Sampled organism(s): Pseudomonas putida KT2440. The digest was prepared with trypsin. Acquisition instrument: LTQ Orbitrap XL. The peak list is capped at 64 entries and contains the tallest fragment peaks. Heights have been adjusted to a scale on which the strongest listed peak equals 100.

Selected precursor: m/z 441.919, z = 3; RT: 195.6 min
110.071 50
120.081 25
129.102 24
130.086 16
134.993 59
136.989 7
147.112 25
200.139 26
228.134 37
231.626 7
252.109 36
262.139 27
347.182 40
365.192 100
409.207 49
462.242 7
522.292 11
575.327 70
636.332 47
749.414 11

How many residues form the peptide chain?
11 residues.

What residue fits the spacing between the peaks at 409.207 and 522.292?
The difference is 113.085, which corresponds to leucine or isoleucine (L/I), residue mass 113.084.

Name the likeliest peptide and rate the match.
HNLPLLNIFDK [99%]

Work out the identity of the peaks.
365.192 = b3; 575.327 = b5; 110.071 = immonium H; 409.207 = y3; 636.332 = y5; 347.182 = b3-H2O; 228.134 = int NL; 252.109 = b2; 262.139 = y2; 200.139 = int NL-CO; 147.112 = y1; 120.081 = immonium F; 129.102 = y1-H2O; 130.086 = y1-NH3; 749.414 = y6; 522.292 = y4; 462.242 = b4; 231.626 = b4 2+

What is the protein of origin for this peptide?
Valine--tRNA ligase (valS, Q88P76), residues 290 to 300.

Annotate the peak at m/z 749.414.
What appears at m/z 749.414 is y6, namely the last 6 residues (LNIFDK), charge 1+.